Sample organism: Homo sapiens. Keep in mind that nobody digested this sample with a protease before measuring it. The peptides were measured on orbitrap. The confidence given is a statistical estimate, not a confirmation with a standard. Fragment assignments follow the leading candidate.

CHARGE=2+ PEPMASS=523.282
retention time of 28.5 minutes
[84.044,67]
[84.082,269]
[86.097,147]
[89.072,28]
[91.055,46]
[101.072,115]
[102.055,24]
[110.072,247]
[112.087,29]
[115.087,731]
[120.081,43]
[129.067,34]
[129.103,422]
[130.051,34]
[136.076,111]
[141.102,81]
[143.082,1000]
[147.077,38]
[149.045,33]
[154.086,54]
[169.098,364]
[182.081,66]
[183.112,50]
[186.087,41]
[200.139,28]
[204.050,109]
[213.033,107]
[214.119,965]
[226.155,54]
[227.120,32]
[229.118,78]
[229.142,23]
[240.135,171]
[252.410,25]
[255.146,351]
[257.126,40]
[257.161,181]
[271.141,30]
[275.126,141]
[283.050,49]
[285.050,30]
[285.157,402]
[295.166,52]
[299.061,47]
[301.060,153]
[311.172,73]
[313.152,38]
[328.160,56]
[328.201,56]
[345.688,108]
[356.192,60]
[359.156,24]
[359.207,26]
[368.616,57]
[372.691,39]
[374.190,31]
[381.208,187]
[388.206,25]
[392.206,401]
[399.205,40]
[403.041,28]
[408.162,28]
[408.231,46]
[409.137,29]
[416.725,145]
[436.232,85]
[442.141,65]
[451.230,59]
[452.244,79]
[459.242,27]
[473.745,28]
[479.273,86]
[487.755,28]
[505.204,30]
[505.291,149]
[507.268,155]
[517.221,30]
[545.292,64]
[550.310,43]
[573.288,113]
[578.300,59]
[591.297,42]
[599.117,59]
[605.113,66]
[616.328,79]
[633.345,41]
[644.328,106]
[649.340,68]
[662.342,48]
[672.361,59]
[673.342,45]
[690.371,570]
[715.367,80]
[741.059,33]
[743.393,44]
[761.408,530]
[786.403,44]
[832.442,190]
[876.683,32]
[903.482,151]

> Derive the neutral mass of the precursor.
Multiplying (m/z − 1.00728) by 2 gives a neutral mass of 1044.549 Da.

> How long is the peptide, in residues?
Its length is 11 residues.

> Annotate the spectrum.
84.044 -> imm(Q-NH3); 86.097 -> imm(L/I); 101.072 -> imm(Q); 110.072 -> imm(H); 115.087 -> a2; 129.067 -> internal-AG; 143.082 -> b2; 186.087 -> internal-GQ; 214.119 -> b3; 255.146 -> y2; 257.126 -> internal-AGQ; 257.161 -> a4; 271.141 -> internal-AAAG; 275.126 -> internal-HH; 285.157 -> b4; 328.160 -> internal-AAGQ; 328.201 -> a5; 345.688 -> y6^2+; 356.192 -> b5; 372.691 -> y7-NH3^2+; 381.208 -> y7^2+; 392.206 -> y3; 416.725 -> y8^2+; 436.232 -> internal-GQIH; 452.244 -> y9^2+; 505.291 -> y4; 616.328 -> y5-NH3; 633.345 -> y5; 673.342 -> y6-NH3; 690.371 -> y6; 761.408 -> y7; 832.442 -> y8; 903.482 -> y9

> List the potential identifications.
1. AAAAAGQIHHV, firm